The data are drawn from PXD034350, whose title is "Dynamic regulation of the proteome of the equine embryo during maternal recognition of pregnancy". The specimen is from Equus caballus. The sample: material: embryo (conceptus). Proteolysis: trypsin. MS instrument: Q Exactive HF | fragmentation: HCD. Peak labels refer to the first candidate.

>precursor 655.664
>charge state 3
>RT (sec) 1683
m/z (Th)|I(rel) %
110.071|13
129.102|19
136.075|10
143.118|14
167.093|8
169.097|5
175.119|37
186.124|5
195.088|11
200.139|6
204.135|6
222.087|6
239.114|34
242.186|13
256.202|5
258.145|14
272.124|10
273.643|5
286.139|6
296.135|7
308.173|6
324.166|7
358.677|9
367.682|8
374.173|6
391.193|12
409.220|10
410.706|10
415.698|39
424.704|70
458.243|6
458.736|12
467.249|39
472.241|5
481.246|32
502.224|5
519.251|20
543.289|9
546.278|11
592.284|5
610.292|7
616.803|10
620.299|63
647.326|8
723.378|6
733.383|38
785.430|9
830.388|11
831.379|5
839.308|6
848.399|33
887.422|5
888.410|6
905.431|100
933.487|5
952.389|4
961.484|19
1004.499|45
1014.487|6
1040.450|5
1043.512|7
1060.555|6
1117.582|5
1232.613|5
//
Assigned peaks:
Imm-H 110.071
int. HG-CO 167.093
y1 175.119
int. HG 195.088
b2 239.114
int. D(+57.02)L-CO 258.145
int. VD(+57.02) 272.124
b5^2 273.643
int. D(+57.02)L 286.139
b3 296.135
int. HGI 308.173
b6^2 324.166
b7-H2O^2 358.677
b7^2 367.682
y3 391.193
b4 409.220
b8-H2O^2 415.698
b8^2 424.704
b9-H2O^2 472.241
b9^2 481.246
y4-NH3 502.224
y4 519.251
b5 546.278
b11^2 616.803
y5 620.299
b6 647.326
y6 733.383
b8-H2O 830.388
b8-NH3 831.379
b8 848.399
y7-H2O 887.422
y7-NH3 888.410
y7 905.431
a9 933.487
b9 961.484
y8 1004.499
b10 1060.555
y9 1117.582
Suggested sequence: THGIHTSNIVD(+57.02)LTQTDR, probability 0.90
Modified residues: carbamidomethylation on D11
Calculated mass: 1963.9712 Da
Intensity explained: 76%
Bond coverage: 14 of 16
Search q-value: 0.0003
From protein: Uterocalin (Q28388)
Position in protein: 158-174
Stretches of unproven order: T1-H2, T15-D16